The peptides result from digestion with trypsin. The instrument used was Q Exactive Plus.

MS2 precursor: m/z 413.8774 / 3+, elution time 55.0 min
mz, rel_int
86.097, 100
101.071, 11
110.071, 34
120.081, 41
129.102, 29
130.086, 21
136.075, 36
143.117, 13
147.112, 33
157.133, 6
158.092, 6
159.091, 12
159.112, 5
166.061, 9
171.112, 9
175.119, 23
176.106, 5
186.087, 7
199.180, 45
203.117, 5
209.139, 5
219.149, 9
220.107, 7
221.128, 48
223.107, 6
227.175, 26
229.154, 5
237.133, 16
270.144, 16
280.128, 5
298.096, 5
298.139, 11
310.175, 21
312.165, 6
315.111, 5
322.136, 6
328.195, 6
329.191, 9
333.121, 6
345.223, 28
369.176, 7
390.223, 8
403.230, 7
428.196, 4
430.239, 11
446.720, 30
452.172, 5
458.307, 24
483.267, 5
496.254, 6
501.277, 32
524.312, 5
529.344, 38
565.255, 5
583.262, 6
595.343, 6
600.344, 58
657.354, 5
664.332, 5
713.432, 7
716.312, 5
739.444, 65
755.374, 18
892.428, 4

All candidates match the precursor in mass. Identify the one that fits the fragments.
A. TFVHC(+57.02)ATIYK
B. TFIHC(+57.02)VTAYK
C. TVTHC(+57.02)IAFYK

A; TFVHC(+57.02)ATIYK.

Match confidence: very high, 99%
Fragment annotation: imm. L/I 86.097; a2 221.128; imm. F 120.081; imm. Y 136.075; imm. H 110.071; y1 147.112; y7++ 446.720; y1-H2O 129.102; y1-NH3 130.086; y2 310.175; y6 755.374; y5 595.343; int C(+57.02)AT 333.121; y8++ 496.254; int C(+57.02)AT-H2O 315.111; b6 716.312; y7 892.428